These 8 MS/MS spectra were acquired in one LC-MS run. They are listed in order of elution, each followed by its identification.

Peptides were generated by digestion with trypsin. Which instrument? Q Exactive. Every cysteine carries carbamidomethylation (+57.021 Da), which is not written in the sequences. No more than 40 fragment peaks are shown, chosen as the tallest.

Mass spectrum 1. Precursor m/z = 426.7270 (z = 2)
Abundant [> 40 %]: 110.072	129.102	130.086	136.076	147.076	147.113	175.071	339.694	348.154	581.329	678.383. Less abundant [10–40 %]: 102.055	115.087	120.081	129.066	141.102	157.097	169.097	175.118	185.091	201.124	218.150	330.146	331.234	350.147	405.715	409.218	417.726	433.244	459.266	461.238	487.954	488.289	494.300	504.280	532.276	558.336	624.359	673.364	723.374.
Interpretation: SSPSYLAK - confident, 99%
PTMs: none
Measured neutral mass: 851.439 Da
Order not shown by the fragments: none
Assigned peaks: {"129.102": "y1-18", "130.086": "y1-17", "136.076": "immonium Y", "147.076": "a2", "147.113": "y1", "157.097": "internal-SP-28", "175.071": "b2", "185.091": "internal-SP", "201.124": "y2-17", "218.150": "y2", "330.146": "internal-PSY-18", "331.234": "y3", "339.694": "y6^2+", "348.154": "internal-PSY", "417.726": "parent-18^2+", "461.238": "internal-PSYL", "494.300": "y4", "532.276": "internal-PSYLA", "581.329": "y5", "678.383": "y6"}

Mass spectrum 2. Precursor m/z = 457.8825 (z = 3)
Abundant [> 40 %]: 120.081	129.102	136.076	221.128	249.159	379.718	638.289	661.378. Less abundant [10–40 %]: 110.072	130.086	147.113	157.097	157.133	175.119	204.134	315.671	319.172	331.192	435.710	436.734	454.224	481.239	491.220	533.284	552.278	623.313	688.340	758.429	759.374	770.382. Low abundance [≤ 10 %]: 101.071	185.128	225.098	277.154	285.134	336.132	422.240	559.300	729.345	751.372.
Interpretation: TFESHFAAGGYGK - confident, 99%
PTMs: none
Measured neutral mass: 1370.626 Da
Order not shown by the fragments: T1-S4, G9-Y11
Assigned peaks: {"110.072": "immonium H", "120.081": "immonium F", "129.102": "y1-18", "130.086": "y1-17", "136.076": "immonium Y", "147.113": "y1", "204.134": "y2", "221.128": "a2", "454.224": "y9^2+", "481.239": "y5", "552.278": "y6", "623.313": "y7", "770.382": "y8"}

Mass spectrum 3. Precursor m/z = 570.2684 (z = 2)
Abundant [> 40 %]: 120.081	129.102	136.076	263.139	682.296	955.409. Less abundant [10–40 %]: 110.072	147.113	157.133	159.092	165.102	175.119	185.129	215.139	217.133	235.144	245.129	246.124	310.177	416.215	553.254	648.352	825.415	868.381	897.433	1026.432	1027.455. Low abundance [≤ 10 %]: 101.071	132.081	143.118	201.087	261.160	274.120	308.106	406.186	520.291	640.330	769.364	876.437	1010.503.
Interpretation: IASWEFCAR - confident, 99%
PTMs: only the fixed ones
Measured neutral mass: 1138.522 Da
Order not shown by the fragments: I1-A2, C7-A8
Assigned peaks: {"120.081": "immonium F", "157.133": "a2", "159.092": "immonium W", "175.119": "y1", "185.129": "b2", "246.124": "internal-SW-28", "274.120": "internal-SW", "308.106": "internal-FC", "406.186": "y3", "553.254": "y4", "682.296": "y5", "868.381": "y6", "955.409": "y7"}

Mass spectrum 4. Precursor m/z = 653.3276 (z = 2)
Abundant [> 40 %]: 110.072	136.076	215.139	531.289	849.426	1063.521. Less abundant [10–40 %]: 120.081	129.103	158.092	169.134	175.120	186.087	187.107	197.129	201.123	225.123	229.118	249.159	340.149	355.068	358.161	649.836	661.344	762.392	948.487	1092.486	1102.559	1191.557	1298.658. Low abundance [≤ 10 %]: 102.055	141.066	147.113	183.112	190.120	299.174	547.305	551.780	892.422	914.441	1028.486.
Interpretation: ELDVSTNMLQR - confident, 99%
PTMs: none
Measured neutral mass: 1304.641 Da
Order not shown by the fragments: E1-L2, M8-Q10
Assigned peaks: {"102.055": "a1", "158.092": "y1-17", "175.120": "y1", "187.107": "internal-VS", "201.123": "internal-LD-28", "215.139": "a2", "225.123": "b2-18", "229.118": "internal-LD", "340.149": "b3-18", "358.161": "b3", "547.305": "y4", "661.344": "y5", "762.392": "y6", "849.426": "y7", "948.487": "y8", "1063.521": "y9"}

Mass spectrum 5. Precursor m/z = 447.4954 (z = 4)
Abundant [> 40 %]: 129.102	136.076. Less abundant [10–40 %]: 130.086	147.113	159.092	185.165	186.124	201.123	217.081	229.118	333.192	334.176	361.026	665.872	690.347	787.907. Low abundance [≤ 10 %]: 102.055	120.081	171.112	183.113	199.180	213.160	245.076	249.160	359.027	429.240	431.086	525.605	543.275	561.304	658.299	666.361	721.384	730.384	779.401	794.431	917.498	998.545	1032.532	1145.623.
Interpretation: VLDEGKLDKVEDLWK - confident, 99%
PTMs: none
Measured neutral mass: 1785.952 Da
Order not shown by the fragments: V1-L2, D3-E4, G5-K6, D8-K9, D12-L13
Assigned peaks: {"102.055": "immonium E", "129.102": "y1-18", "130.086": "y1-17", "147.113": "y1", "159.092": "immonium W", "185.165": "a2", "213.160": "b2", "333.192": "y2", "525.605": "y13^3+", "561.304": "y4", "665.872": "y11^2+", "690.347": "y5", "721.384": "y12-18^2+", "779.401": "y13-17^2+", "787.907": "y13^2+", "998.545": "b9", "1032.532": "y8", "1145.623": "y9"}

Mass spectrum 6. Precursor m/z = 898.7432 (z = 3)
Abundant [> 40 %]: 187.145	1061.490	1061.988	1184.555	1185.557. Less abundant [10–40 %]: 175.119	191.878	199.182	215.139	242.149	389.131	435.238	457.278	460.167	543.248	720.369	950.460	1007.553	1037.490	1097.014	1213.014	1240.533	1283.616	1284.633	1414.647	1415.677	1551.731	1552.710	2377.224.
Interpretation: ITGDDAPGETWHMVFSTDGEIPYR - probable, 90%
PTMs: none
Measured neutral mass: 2693.208 Da
Order not shown by the fragments: I1-T2, G3-D5, P7-W11, T17-I21, P22-Y23
Assigned peaks: {"175.119": "y1", "187.145": "a2", "215.139": "b2", "389.131": "internal-TGDD", "435.238": "y3", "950.460": "y8", "1037.490": "y9", "1061.490": "y18^2+", "1061.988": "y18^2+ isotope", "1097.014": "y19^2+", "1184.555": "y10", "1185.557": "y10 isotope", "1240.533": "y22^2+", "1283.616": "y11", "1414.647": "y12", "1551.731": "y13"}

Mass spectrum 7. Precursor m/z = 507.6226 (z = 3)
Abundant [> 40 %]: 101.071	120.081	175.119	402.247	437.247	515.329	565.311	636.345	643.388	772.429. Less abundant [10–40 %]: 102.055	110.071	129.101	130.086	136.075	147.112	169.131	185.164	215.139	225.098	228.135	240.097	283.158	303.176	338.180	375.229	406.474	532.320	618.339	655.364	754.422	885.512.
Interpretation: HSLVQALEQLVQR - confident, 99%
PTMs: none
Measured neutral mass: 1519.846 Da
Order not shown by the fragments: H1-S2
Assigned peaks: {"101.071": "immonium Q", "102.055": "immonium E", "110.071": "immonium H", "175.119": "y1", "225.098": "b2", "228.135": "internal-VQ", "283.158": "b5^2+", "303.176": "y2", "338.180": "b3", "402.247": "y3", "437.247": "b4", "515.329": "y4", "565.311": "b5", "618.339": "b6-18", "636.345": "b6", "643.388": "y5", "754.422": "y6-18", "772.429": "y6", "885.512": "y7"}

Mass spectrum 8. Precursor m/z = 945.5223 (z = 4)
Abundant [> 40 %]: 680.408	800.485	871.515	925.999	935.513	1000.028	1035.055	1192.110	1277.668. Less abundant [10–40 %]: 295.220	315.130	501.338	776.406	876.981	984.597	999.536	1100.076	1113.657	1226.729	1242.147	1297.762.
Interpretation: LVLHENVTVTPHLGASTVEAQEGVAIEIAEAVIGALK - probable, 90%
PTMs: none
Measured neutral mass: 3778.060 Da
Order not shown by the fragments: L1-E19, Q21-G23, E30-V32, I33-K37
Assigned peaks: {"315.130": "internal-QEG", "501.338": "y5", "800.485": "y8", "871.515": "y9", "876.981": "b17-17^2+", "925.999": "b18-18^2+", "984.597": "y10", "999.536": "b19^2+", "1035.055": "b20^2+", "1113.657": "y11", "1192.110": "b23^2+", "1226.729": "y12", "1297.762": "y13"}